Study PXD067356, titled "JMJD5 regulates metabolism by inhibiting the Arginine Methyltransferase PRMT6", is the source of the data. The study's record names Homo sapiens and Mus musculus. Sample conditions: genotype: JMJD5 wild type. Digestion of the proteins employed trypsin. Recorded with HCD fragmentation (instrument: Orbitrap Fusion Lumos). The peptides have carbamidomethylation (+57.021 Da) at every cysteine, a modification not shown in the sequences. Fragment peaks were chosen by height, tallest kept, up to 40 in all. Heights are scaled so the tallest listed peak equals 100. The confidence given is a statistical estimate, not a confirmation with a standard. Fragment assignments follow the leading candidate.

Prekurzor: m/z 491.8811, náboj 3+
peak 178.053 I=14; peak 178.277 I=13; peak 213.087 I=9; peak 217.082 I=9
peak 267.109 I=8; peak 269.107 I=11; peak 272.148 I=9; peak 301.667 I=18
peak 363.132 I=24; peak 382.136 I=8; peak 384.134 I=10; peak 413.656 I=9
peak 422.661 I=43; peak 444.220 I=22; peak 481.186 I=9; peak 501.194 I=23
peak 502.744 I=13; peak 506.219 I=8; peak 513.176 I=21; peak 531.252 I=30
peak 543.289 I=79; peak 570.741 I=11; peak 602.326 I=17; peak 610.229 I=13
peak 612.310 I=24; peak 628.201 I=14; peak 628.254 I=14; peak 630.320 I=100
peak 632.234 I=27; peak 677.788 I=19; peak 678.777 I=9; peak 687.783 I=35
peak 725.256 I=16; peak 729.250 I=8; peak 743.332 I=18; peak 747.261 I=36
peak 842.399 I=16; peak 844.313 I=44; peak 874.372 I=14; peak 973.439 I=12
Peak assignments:
ion	m/z
y4	501.194
y5 +M	632.234
y6 +D	747.261
y7 +P	844.313
y7(2+)	422.661
y12(2+)	687.783
b5	543.289
b5(2+)	272.148
b6 +S	630.320
b8 +PD	842.399
b9 +M	973.439
b12(2+) +HED	677.788
y2-H2O	217.082
y6-H2O	729.250
y7-H2O(2+)	413.656
y12-H2O(2+)	678.777
b6-H2O	612.310
a6	602.326
PD internal	213.087
HE internal	267.109
MH internal	269.107
HED internal	382.136
DMH internal	384.134
ARTD internal	444.220
PDMH internal	481.186
DMHE internal	513.176
PDMHE internal	610.229
PDMHED internal	725.256
ID: VARTDSPDMHEDT
Conf.: 0.99
Modifications: none
Theoretical neutral mass: 1472.6202 Da
Matched intensity: 77%
Cleavages seen: 7 of 12
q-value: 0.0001
Protein: DET1- and DDB1-associated protein 1 (DDA1, Q9BW61)
Order taken from the database: A2-D5, H10-D12